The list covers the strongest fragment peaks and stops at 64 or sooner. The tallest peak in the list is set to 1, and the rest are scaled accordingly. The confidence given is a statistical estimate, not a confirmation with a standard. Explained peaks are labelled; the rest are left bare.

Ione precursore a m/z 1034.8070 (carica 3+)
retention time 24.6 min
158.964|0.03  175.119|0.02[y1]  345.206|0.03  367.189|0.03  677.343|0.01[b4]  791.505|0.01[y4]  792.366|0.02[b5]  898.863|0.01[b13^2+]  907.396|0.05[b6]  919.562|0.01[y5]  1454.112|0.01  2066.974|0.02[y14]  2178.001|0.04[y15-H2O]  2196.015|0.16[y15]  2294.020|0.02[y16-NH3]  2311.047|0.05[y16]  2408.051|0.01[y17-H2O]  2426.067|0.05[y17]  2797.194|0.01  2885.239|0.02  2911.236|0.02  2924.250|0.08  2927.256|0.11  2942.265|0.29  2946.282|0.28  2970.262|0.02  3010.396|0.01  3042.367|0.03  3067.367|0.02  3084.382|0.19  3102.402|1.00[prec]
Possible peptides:
1) (+304.21)-AGEDDDEREC(+57.02)GEEEEEQPSK(+304.21)R: 90%
Modifications: a TMTpro tag on the N-terminus, carbamidomethylation on C10 and a TMTpro tag on K20
Molecular formula: C111[13C]14H198N32[15N]4O53S
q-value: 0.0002
Source protein: Spliceosome associated factor 3, U4/U6 recycling protein (Sart3, D3ZAS8)
Species: Rattus norvegicus
Measured neutral mass: 3101.399 Da

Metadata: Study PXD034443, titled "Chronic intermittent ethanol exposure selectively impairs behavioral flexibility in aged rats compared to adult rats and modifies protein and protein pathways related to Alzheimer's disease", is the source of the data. The sample was taken from Rattus norvegicus. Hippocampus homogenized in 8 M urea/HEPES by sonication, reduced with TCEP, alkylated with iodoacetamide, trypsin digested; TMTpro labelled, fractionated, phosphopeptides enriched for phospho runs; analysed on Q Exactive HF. The protease used was trypsin. MS instrument: Q Exactive HF.